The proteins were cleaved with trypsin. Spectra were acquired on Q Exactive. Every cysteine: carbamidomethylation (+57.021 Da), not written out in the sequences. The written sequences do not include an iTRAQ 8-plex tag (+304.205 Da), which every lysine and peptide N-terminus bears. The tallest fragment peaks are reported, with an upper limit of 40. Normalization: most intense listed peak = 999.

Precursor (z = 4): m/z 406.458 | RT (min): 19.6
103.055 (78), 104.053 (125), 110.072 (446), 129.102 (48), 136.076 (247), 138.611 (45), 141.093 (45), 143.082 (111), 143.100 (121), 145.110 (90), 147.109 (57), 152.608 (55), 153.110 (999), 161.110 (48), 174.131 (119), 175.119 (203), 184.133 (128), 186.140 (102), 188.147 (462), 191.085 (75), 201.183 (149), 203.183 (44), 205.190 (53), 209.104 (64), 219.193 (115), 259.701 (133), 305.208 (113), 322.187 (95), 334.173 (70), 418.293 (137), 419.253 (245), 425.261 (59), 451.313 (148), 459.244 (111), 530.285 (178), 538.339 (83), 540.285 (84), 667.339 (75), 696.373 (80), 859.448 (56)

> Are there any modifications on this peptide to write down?
No modifications to list.

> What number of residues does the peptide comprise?
Residues: 10.

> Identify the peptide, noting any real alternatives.
NFFNEHAHFR
Estimated confidence: very strong, 99%

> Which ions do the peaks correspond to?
{"imm H": 110.07, "y1": 175.12, "y2": 322.19, "y5++": 334.17, "b1": 419.25, "y3": 459.24, "y4": 530.29, "y5": 667.34, "b3-NH3": 696.37}

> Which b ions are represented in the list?
b1.